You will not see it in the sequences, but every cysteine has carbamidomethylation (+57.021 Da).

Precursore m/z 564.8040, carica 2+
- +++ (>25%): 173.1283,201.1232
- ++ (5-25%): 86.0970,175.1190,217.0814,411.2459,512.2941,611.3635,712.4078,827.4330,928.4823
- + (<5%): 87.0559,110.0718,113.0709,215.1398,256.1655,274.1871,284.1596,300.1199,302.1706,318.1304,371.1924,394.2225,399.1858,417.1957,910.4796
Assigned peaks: 175.1190 y1+ +R | 274.1871 y2+ +V | 411.2459 y3+ +H | 512.2941 y4+ +T | 611.3635 y5+ +V | 712.4078 y6+ +T | 827.4330 y7+ +D | 928.4823 y8+ +T | 201.1232 b2+ +SL | 302.1706 b3+ +T | 417.1957 b4+ +D | 394.2225 y3-NH3+ | 910.4796 y8-H2O+ | 284.1596 b3-H2O+ | 399.1858 b4-H2O+ | 173.1283 a2+ | 215.1398 internal-LT | 217.0814 internal-TD | 300.1199 internal-TDT-H2O | 318.1304 internal-TDT | 86.0970 imm. L/I | 110.0718 imm. H
Candidate sequences:
1. SLTDTVTHVR | secure, 99%
Modified residues: none
Formula: C47H81N15O17
Monoisotopic mass: 1127.5935 Da
Share of listed intensity explained: 97%
Bond coverage: 8 of 9
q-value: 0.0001
Neutral mass: 1127.593 Da
Residues the ladder does not order: S1-L2

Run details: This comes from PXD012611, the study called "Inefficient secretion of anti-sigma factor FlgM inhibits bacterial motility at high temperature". Taxonomy: Escherichia coli. Digestion of the proteins employed trypsin. The measurements were made on Q Exactive.